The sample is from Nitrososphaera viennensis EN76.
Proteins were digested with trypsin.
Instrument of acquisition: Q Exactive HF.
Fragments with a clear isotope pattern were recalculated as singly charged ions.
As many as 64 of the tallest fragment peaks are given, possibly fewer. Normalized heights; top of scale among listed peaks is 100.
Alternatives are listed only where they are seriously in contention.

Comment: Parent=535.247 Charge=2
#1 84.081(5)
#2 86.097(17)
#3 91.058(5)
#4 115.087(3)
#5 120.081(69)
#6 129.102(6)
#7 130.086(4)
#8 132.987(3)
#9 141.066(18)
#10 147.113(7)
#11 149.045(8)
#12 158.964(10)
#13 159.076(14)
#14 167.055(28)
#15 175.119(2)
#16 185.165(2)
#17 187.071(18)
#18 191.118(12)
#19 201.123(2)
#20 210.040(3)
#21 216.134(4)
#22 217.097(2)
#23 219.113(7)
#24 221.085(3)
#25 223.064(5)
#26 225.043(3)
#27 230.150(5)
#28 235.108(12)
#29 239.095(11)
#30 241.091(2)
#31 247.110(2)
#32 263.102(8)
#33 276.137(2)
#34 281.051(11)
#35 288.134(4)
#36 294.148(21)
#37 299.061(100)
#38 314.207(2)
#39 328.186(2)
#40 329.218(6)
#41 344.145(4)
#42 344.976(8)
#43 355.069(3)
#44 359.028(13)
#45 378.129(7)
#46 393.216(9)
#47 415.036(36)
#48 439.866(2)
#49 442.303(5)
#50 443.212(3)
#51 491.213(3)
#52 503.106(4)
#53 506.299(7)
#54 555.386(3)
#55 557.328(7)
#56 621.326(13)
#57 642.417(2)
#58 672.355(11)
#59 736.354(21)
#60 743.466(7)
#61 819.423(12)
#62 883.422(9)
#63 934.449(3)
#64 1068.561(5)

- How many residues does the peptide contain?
  Its length is 9 residues.

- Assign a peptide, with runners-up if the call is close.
  ADFDDLVM[Oxidation]K (high)

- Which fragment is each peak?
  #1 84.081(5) [immonium K-NH3]
#2 86.097(17) [immonium L/I]
#3 91.058(5) [unknown]
#4 115.087(3) [unknown]
#5 120.081(69) [immonium F]
#6 129.102(6) [y1-H2O]
#7 130.086(4) [y1-NH3]
#8 132.987(3) [unknown]
#9 141.066(18) [unknown]
#10 147.113(7) [y1]
#11 149.045(8) [unknown]
#12 158.964(10) [unknown]
#13 159.076(14) [a2]
#14 167.055(28) [unknown]
#15 175.119(2) [unknown]
#16 185.165(2) [unknown]
#17 187.071(18) [b2]
#18 191.118(12) [unknown]
#19 201.123(2) [unknown]
#20 210.040(3) [unknown]
#21 216.134(4) [unknown]
#22 217.097(2) [unknown]
#23 219.113(7) [unknown]
#24 221.085(3) [unknown]
#25 223.064(5) [unknown]
#26 225.043(3) [unknown]
#27 230.150(5) [y2-CH4SO]
#28 235.108(12) [unknown]
#29 239.095(11) [unknown]
#30 241.091(2) [unknown]
#31 247.110(2) [unknown]
#32 263.102(8) [unknown]
#33 276.137(2) [y2-H2O]
#34 281.051(11) [unknown]
#35 288.134(4) [unknown]
#36 294.148(21) [y2]
#37 299.061(100) [unknown]
#38 314.207(2) [unknown]
#39 328.186(2) [int DLV]
#40 329.218(6) [y3-CH4SO]
#41 344.145(4) [int DDL]
#42 344.976(8) [unknown]
#43 355.069(3) [unknown]
#44 359.028(13) [unknown]
#45 378.129(7) [int DFD]
#46 393.216(9) [y3]
#47 415.036(36) [unknown]
#48 439.866(2) [unknown]
#49 442.303(5) [y4-CH4SO]
#50 443.212(3) [int DDLV]
#51 491.213(3) [y8-NH3(2+)]
#52 503.106(4) [unknown]
#53 506.299(7) [y4]
#54 555.386(3) [unknown]
#55 557.328(7) [y5-CH4SO]
#56 621.326(13) [y5]
#57 642.417(2) [unknown]
#58 672.355(11) [y6-CH4SO]
#59 736.354(21) [y6]
#60 743.466(7) [unknown]
#61 819.423(12) [y7-CH4SO]
#62 883.422(9) [y7]
#63 934.449(3) [y8-CH4SO]
#64 1068.561(5) [unknown]

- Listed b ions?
  b2.

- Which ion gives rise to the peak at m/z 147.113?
  The annotation at m/z 147.113 is y1, which stands for the last residue (K), charge 1+.

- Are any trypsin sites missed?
  None.